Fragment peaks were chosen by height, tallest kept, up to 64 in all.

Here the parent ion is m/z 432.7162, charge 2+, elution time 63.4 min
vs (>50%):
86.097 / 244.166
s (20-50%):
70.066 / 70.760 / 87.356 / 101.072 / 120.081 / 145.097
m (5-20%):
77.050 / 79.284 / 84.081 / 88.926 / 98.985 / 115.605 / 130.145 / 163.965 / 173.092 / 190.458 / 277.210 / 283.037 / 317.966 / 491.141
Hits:
- TAFWDPK, 0.85
- another sequence or form, 0.15
Elemental formula: C42H57N9O11
Theoretical neutral mass: 863.4178 Da
Mass error: +0.1 ppm
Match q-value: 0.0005
Source protein: Glycogen debranching enzyme (AGL, A0A671UFB2)
Species: Sparus aurata
Residues the ladder does not order: T1-A2, F3-D5, P6-K7
Peak labels: 244.166 = y(2) | 173.092 = b(2) | 145.097 = a(2) | 70.066 = imm(P) | 84.081 = imm(K-17) | 120.081 = imm(F)

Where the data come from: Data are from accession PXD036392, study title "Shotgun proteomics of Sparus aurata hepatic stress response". Sample source (organism): Sparus aurata. Sample conditions: material: liver; trial: overcrowding; time: 54 days. Enzymatic digestion was performed using trypsin. Note that the instrument was Q Exactive.